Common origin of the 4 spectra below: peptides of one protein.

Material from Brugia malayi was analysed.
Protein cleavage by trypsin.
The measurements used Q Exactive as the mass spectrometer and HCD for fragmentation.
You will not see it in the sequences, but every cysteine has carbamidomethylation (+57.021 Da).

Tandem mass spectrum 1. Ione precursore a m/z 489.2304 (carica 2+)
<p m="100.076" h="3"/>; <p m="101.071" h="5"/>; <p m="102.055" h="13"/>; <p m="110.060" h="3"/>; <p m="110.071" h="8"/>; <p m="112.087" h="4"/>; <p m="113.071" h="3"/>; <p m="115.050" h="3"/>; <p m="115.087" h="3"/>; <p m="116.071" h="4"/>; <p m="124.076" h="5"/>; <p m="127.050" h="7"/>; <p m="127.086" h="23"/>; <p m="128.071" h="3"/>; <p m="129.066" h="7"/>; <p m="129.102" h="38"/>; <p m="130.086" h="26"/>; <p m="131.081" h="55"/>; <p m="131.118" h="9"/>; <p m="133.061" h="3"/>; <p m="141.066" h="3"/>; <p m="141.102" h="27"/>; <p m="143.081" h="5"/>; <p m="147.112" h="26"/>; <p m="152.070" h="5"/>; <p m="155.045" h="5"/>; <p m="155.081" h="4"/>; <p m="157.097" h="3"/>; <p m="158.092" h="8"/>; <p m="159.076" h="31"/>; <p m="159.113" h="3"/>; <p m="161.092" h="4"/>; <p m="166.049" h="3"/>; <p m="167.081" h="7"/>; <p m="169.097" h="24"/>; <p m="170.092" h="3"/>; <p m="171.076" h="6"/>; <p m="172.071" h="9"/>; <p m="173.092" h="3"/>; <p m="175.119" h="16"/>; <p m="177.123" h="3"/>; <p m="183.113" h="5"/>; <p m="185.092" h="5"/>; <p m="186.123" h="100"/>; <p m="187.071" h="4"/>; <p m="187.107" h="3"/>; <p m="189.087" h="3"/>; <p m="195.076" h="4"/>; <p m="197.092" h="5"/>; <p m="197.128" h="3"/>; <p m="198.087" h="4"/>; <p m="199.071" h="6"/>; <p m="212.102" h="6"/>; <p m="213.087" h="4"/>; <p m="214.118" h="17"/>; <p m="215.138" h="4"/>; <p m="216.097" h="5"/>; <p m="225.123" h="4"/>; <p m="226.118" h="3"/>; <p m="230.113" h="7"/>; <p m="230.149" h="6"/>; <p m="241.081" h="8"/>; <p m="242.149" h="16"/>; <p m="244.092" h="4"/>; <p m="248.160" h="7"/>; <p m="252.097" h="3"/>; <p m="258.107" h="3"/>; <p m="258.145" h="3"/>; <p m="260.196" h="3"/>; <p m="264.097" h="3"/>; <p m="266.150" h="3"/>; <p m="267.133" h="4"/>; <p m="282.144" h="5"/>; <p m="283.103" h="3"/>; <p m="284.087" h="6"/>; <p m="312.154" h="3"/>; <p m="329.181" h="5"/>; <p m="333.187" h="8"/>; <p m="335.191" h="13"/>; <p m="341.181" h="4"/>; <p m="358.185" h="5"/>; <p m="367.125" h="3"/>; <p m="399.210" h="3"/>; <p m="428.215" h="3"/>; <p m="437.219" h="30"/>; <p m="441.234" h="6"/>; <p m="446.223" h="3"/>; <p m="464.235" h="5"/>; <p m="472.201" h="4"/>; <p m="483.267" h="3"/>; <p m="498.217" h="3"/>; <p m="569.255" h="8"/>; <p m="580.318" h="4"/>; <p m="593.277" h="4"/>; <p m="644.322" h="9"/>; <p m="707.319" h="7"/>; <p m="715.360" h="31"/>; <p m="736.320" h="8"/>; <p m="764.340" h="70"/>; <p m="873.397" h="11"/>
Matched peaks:
147.11 → y1
248.16 → y2
335.19 → y3
464.24 → y4
593.28 → y5
707.32 → y6
764.34 → y7
214.12 → b2
129.10 → y1-H2O
130.09 → y1-NH3
230.15 → y2-H2O
446.22 → y4-H2O
197.09 → b2-NH3
186.12 → a2
102.06 → E immonium
Putative peptide: NVGNEESTK
Confidence in the match: very strong

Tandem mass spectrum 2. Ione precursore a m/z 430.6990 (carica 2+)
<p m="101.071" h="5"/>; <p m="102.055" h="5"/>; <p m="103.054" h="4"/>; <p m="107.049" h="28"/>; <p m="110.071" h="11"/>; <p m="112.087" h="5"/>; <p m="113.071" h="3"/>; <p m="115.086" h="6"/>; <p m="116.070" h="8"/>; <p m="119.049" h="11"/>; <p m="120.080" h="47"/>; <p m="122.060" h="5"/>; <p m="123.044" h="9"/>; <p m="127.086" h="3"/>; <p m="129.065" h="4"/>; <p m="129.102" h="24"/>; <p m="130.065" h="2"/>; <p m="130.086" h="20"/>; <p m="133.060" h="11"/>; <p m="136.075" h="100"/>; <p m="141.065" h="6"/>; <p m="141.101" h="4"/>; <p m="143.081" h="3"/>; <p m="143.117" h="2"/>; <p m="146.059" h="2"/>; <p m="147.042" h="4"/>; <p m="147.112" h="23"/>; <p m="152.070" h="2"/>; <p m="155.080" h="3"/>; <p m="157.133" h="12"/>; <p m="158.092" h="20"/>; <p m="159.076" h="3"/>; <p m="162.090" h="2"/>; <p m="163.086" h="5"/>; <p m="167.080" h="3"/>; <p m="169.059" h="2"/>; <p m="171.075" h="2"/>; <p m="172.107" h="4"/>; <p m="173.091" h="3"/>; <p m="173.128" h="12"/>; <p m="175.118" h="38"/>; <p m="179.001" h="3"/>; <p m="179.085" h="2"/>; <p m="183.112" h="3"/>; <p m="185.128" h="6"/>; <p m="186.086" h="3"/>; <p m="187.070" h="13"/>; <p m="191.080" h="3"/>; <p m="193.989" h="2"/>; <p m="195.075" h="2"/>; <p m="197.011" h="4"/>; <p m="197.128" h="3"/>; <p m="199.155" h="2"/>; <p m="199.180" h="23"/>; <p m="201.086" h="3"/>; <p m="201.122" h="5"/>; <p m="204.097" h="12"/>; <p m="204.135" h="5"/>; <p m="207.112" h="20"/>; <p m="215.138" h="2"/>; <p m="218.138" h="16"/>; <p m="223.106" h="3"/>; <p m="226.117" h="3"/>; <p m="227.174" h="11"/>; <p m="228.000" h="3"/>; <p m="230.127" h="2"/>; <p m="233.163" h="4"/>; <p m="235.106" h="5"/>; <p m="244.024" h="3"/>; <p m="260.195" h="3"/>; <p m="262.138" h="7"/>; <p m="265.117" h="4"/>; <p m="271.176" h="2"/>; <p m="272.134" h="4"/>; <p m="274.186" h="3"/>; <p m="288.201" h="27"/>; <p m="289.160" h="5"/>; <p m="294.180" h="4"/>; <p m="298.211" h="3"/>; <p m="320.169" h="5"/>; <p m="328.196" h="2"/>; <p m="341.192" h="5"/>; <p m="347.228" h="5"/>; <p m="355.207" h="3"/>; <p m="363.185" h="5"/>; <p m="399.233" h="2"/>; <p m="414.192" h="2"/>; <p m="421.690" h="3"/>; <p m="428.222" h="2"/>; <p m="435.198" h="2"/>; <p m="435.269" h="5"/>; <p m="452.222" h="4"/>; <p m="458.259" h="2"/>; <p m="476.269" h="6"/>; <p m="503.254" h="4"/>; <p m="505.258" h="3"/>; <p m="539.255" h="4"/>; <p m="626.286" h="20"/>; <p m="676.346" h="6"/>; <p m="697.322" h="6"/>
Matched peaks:
175.12 → y1
289.16 → y3
452.22 → y4
539.26 → y5
626.29 → y6
697.32 → y7
235.11 → b2
158.09 → y1-NH3
272.13 → y3-NH3
435.20 → y4-NH3
207.11 → a2
421.69 → precursor-H2O++
112.09 → R-NH3 immonium
136.08 → Y immonium
Putative peptide: YASSYGGR
Confidence in the match: very strong

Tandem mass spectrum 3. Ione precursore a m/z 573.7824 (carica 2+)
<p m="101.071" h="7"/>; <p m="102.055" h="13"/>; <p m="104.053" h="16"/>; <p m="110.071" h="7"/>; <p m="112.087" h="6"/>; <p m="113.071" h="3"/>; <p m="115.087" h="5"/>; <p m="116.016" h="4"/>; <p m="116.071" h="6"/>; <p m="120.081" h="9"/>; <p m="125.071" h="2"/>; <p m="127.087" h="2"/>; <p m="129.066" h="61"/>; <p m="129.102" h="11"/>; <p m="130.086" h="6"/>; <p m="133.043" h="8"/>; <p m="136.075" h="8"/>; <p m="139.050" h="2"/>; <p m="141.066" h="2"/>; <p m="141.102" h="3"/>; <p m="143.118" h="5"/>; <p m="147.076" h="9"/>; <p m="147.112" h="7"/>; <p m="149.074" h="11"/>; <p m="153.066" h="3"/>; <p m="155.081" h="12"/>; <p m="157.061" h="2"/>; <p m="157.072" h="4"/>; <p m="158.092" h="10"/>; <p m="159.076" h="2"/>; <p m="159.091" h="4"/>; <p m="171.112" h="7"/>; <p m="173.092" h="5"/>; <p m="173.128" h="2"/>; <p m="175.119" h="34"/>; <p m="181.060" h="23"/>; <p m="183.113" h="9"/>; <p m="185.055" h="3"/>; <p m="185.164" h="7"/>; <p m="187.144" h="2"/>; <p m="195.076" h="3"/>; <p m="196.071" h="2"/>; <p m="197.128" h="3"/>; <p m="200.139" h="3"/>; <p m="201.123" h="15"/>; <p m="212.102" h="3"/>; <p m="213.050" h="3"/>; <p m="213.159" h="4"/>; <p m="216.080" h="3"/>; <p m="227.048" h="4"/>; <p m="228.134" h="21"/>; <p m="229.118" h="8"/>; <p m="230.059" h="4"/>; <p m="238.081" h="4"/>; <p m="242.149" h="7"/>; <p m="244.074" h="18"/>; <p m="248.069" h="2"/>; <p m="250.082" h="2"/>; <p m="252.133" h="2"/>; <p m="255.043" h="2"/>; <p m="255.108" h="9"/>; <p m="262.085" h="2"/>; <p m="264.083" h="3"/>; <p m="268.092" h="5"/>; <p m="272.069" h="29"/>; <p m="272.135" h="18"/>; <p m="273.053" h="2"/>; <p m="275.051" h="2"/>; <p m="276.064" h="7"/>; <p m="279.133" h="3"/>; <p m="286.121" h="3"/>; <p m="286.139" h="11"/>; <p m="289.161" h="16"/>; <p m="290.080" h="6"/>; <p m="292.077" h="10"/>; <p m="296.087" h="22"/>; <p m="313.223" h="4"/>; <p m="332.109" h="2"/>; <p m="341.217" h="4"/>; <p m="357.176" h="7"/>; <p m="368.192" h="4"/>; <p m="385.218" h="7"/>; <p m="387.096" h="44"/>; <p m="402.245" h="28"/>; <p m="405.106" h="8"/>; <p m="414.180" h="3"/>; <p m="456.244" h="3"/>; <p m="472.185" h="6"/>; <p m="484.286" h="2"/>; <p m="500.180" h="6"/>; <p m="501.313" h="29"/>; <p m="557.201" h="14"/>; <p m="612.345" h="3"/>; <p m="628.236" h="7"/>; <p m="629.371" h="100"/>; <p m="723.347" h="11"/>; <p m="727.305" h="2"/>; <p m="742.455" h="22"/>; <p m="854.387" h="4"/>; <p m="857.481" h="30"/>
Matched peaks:
175.12 → y1
289.16 → y2
402.25 → y3
501.31 → y4
629.37 → y6
742.46 → y7
857.48 → y8
290.08 → b2
405.11 → b3
158.09 → y1-NH3
272.14 → y2-NH3
385.22 → y3-NH3
484.29 → y4-NH3
612.35 → y6-NH3
272.07 → b2-H2O
387.10 → b3-H2O
500.18 → b4-H2O
557.20 → b5-H2O
628.24 → b6-H2O
727.31 → b7-H2O
102.06 → a1
262.09 → a2
101.07 → internal-GA-CO
129.07 → internal-GA
143.12 → internal-LG-CO
171.11 → internal-LG
185.16 → internal-VI-CO
200.14 → internal-IN-CO
201.12 → internal-DL-CO
213.16 → internal-VI
228.13 → internal-IN
229.12 → internal-DL
242.15 → internal-LGA
248.07 → internal-CD-CO
276.06 → internal-CD
286.14 → internal-DLG
341.22 → internal-LGAV
357.18 → internal-DLGA
112.09 → R-NH3 immonium
133.04 → C(cam) immonium
Putative peptide: ECDLGAVINR
Confidence in the match: very strong

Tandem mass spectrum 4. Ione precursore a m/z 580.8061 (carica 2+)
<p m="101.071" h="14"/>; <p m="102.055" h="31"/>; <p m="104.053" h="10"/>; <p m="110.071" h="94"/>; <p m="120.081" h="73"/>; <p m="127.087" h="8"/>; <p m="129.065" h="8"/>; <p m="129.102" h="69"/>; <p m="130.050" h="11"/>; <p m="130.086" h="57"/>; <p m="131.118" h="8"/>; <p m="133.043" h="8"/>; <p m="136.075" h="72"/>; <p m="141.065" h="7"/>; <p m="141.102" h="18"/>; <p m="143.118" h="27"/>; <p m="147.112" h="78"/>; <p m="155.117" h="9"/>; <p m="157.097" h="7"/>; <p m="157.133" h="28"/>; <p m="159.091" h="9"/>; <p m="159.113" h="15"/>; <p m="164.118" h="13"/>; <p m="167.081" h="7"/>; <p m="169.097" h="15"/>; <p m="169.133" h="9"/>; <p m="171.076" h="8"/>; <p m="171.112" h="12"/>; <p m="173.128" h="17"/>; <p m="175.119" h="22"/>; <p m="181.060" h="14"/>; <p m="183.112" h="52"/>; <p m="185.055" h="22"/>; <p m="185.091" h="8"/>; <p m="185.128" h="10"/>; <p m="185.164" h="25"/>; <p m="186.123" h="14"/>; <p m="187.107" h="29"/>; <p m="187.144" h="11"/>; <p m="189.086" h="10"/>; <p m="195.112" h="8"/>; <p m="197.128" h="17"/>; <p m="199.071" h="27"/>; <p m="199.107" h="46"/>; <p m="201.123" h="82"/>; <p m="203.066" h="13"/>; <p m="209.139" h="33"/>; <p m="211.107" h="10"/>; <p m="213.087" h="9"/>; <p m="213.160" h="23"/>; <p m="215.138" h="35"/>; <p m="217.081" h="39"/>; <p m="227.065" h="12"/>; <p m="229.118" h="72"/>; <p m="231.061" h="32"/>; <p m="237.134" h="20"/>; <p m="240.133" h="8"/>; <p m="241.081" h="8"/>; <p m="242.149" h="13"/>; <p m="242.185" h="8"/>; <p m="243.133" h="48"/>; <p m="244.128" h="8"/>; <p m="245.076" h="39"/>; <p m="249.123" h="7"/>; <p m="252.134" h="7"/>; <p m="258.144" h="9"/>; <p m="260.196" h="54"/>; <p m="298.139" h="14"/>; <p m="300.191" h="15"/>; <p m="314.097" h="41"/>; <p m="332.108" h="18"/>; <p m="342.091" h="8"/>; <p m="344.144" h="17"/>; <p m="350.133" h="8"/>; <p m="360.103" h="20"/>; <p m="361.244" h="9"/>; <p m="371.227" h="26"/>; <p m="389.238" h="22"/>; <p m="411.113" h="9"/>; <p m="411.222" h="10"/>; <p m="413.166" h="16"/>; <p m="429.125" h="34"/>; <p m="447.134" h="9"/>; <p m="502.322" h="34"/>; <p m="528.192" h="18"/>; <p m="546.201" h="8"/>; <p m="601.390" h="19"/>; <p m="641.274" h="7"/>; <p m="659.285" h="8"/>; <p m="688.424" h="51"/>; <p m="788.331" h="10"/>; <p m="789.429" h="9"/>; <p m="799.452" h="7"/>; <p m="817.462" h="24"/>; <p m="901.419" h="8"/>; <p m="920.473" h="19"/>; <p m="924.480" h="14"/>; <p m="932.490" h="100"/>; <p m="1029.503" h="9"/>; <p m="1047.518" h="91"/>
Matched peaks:
147.11 → y1
260.20 → y2
389.24 → y3
502.32 → y4
601.39 → y5
688.42 → y6
817.46 → y7
932.49 → y8
1047.52 → y9
229.12 → b2
344.14 → b3
659.29 → b6
901.42 → b8
129.10 → y1-H2O
130.09 → y1-NH3
242.19 → y2-H2O
371.23 → y3-H2O
799.45 → y7-H2O
1029.50 → y9-H2O
211.11 → b2-H2O
641.27 → b6-H2O
201.12 → a2
300.19 → internal-SVL
314.10 → internal-DES-H2O
332.11 → internal-DES
342.09 → internal-DDE-H2O
360.10 → internal-DDE
447.13 → internal-DDES
102.06 → E immonium
Putative peptide: IDDESVLELK
Confidence in the match: very strong

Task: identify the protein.
Serrate RNA effector molecule homolog (Bm3078, A0A4E9F7N9).

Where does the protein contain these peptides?
IDDESVLELK (225-234), NVGNEESTK (282-290), ECDLGAVINR (376-385), YASSYGGR (722-729).

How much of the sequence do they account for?
Together they cover 37 out of 766 residues (5%).